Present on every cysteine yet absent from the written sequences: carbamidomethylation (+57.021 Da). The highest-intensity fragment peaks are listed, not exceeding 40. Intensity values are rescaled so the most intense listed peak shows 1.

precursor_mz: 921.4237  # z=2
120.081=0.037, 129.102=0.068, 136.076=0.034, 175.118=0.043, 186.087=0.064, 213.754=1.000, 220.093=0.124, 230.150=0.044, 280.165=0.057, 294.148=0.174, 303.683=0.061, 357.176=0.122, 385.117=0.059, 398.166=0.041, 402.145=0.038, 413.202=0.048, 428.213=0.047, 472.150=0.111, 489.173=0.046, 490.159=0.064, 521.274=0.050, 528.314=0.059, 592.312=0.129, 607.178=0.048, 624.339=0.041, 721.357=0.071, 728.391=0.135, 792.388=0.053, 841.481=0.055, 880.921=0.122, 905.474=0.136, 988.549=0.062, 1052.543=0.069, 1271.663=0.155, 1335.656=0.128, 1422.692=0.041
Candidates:
  QGSM[Oxidation]SPDAFLAEANLM[Oxidation]K (almost certain)
Modified residues: oxidation on M4 and oxidation on M16
Chemical formula: C77H124N20O28S2
Mass error: -0.4 ppm
Backbone bonds with an ion: 10 of 16
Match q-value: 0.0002
Taxon: Homo sapiens
Order taken from the database: Q1-G2, S3-M4, P6-A8, N14-L15, M16-K17
Interpreted peaks:
mz,ion
120.081,imm. F
129.102,y(1)-H2O
186.087,b(2)
230.150,y(2)-CH4SO
294.148,y(2)
402.145,b(4)-H2O
428.213,EANL internal
489.173,b(5)-H2O
490.159,b(5)-NH3
521.274,y(4)
528.314,y(5)-CH4SO
592.312,y(5)
721.357,y(6)
728.391,y(7)-CH4SO
792.388,y(7)
841.481,y(8)-CH4SO
905.474,y(8)
988.549,y(9)-CH4SO
1052.543,y(9)
1271.663,y(12)-CH4SO
1335.656,y(12)
1422.692,y(13)

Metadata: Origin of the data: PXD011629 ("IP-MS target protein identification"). Recorded for this sample: material: SDS-PAGE gel band of immunoprecipitate; treatment: immunoprecipitation with monoclonal antibody; extract: antibody pull-down, in-gel digest. Proteins were cut into peptides with trypsin. The peptide ions were fragmented by HCD.